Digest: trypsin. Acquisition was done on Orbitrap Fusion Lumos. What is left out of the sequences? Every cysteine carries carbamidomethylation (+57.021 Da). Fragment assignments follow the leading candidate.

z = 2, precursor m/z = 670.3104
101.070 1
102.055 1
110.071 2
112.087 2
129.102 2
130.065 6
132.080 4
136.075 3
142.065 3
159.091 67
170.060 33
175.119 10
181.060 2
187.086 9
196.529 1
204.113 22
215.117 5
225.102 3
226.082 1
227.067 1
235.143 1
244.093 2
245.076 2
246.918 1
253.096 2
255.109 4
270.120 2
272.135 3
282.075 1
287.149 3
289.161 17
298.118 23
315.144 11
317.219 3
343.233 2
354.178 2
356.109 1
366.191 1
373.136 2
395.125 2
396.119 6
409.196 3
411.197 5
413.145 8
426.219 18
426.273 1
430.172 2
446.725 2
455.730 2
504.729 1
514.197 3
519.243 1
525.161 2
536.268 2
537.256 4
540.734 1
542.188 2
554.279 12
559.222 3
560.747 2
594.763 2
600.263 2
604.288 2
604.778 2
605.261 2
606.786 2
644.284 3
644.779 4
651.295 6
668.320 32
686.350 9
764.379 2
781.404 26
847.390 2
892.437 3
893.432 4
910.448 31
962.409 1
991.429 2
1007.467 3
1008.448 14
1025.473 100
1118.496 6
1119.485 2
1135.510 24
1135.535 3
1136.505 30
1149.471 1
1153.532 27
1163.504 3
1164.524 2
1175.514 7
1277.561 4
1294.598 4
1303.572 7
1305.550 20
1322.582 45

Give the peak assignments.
{"101.070": "Imm-Q", "102.055": "Imm-E", "110.071": "Imm-H", "112.087": "Imm-R-NH3", "159.091": "Imm-W", "175.119": "y1", "227.067": "internal-DE-H2O", "244.093": "internal-QD", "245.076": "internal-DE", "272.135": "y2-NH3", "287.149": "a2", "289.161": "y2", "298.118": "b2-NH3", "315.144": "b2", "373.136": "internal-QDE", "409.196": "y3-NH3", "413.145": "b3-NH3", "426.219": "y3", "430.172": "b3", "446.725": "y7-H2O++", "455.730": "y7++", "504.729": "y8-NH3++", "536.268": "y4-H2O", "537.256": "y4-NH3", "542.188": "b4-NH3", "554.279": "y4", "651.295": "y5-NH3", "668.320": "y5", "764.379": "y6-NH3", "781.404": "y6", "892.437": "y7-H2O", "910.448": "y7", "1007.467": "y8-H2O", "1008.448": "y8-NH3", "1025.473": "y8", "1136.505": "y9-NH3", "1153.532": "y9"}

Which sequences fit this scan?
WQDELNQHNR (confidence 99%)